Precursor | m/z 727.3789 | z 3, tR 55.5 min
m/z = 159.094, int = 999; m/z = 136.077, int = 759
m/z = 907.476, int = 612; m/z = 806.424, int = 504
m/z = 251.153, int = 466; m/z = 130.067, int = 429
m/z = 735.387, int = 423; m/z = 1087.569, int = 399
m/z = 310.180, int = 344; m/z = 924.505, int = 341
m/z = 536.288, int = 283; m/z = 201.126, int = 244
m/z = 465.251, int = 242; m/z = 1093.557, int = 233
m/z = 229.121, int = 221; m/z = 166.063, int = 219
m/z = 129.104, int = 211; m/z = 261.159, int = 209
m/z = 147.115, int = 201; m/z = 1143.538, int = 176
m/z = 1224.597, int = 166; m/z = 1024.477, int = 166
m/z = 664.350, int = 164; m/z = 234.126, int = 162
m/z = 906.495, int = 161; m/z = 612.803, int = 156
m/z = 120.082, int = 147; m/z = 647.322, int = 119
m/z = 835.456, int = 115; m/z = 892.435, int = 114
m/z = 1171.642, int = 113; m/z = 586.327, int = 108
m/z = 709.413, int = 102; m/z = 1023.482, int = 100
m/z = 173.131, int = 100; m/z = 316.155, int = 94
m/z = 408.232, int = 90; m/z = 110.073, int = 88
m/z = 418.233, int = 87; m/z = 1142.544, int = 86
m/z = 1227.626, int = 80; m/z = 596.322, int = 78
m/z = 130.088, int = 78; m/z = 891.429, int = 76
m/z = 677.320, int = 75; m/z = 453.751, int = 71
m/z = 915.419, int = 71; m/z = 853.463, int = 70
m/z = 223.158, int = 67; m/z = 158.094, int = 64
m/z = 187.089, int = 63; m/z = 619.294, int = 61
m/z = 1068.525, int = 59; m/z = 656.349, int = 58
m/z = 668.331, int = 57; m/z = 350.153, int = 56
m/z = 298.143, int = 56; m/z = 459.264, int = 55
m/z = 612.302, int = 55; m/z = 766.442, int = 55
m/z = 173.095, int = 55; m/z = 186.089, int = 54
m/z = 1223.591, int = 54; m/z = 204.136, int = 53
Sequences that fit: {"IHPTFLGSAYWTAAQAGFNK": 0.99}
Modifications: none | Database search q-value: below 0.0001 | Residues the ladder does not order: I1-H2, P3-F5, G7-S8
Identified fragments:
  110.073 immonium H
  120.082 immonium F
  129.104 y1-H2O
  130.088 y1-NH3
  136.077 immonium Y
  147.115 y1
  159.094 immonium W
  173.095 TA internal
  223.158 a2
  251.153 b2
  261.159 y2
  350.153 YW internal
  408.232 y3
  418.233 b8-H2O(2+)
  453.751 b9-H2O(2+)
  459.264 PTFL internal
  465.251 y4
  536.288 y5
  596.322 b5
  647.322 y6-NH3
  664.350 y6
  709.413 b6
  735.387 y7
  806.424 y8
  835.456 b8-H2O
  853.463 b8
  906.495 b9-H2O
  907.476 y9
  924.505 b9
  1087.569 b10
  1093.557 y10

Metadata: The sample: material: bacterial cells; medium: meat simulation medium; time: exponential growth phase. Proteins were cut into peptides with trypsin. Recorded with HCD fragmentation (instrument: Q Exactive HF-X).